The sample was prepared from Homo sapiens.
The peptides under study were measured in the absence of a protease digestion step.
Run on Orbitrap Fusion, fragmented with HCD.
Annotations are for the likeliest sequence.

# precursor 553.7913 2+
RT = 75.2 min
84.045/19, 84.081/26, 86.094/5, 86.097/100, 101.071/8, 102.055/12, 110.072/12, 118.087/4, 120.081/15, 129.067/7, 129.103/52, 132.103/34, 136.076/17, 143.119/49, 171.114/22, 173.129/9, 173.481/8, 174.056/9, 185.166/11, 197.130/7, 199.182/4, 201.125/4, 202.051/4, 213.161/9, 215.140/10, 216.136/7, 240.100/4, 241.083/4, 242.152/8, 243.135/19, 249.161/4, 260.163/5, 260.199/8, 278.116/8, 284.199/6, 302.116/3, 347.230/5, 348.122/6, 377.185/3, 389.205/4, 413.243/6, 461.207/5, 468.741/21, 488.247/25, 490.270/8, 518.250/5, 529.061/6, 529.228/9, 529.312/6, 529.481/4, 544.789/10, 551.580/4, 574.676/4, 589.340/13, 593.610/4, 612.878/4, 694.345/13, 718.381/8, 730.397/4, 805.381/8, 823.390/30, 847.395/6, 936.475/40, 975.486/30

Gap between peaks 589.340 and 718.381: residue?
Gap: 129.041 | Match: glutamate (E) | Residue mass: 129.043

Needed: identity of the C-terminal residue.
Leucine or isoleucine, i.e. L/I.

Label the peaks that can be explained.
132.103 is y1+ +L | 260.163 is y2+ +Q | 389.205 is y3+ +E | 518.250 is y4+ +E | 213.161 is b2+ +VL | 490.270 is b4+ +YN | 589.340 is b5+ +V | 718.381 is b6+ +E | 975.486 is b8+ +EQ | 242.152 is y2-H2O+ | 243.135 is y2-NH3+ | 185.166 is a2+ | 544.789 is parent-H2O++ | 377.185 is int(YNV) | 84.045 is Imm-E-H2O | 86.097 is Imm-L/I | 101.071 is Imm-Q | 102.055 is Imm-E | 136.076 is Imm-Y

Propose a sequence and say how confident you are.
VLYNVEEQL (very high, 99%)